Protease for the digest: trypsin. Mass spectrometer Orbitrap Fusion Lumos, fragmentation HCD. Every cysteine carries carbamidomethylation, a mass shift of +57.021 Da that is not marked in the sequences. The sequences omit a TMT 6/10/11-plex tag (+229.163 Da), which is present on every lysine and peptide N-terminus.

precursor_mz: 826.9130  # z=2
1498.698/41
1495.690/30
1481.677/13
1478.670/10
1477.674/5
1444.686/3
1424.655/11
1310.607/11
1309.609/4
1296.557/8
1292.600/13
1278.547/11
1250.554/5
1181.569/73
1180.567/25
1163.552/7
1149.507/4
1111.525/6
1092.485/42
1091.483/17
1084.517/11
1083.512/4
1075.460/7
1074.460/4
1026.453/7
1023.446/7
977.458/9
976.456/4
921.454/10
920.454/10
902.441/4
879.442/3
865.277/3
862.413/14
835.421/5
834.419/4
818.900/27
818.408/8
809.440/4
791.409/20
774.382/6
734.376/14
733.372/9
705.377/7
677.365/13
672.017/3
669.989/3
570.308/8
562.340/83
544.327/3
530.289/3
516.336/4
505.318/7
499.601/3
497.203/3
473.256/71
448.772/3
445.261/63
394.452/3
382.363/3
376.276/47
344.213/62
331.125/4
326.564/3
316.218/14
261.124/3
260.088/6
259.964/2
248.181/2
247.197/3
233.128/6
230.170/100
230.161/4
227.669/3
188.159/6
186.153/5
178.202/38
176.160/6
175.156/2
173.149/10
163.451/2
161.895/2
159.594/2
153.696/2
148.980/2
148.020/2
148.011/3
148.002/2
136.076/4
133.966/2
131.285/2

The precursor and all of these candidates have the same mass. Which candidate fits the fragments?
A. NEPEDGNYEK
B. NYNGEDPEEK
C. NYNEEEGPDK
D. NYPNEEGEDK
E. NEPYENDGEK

E; NEPYENDGEK.

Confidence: 0.99
What each peak is:
intact tag 230.170
y3 562.340
b2 473.256
a2 445.261
b1 344.213
y1 376.276
y8 1180.567
y5 791.409
b7 1091.483
b5 862.413
a1 316.218
y4 677.365
y6 isotope 921.454
y6 920.454
b4 733.372
b3 570.308
a4 705.377
y2 505.318
y5-NH3 774.382
int. PY-CO 233.128
b6 976.456
y9 1309.609
b7-NH3 1074.460
y7 1083.512
y6-H2O 902.441
a5 834.419
Y immonium 136.076
int. PY 261.124
y3-H2O 544.327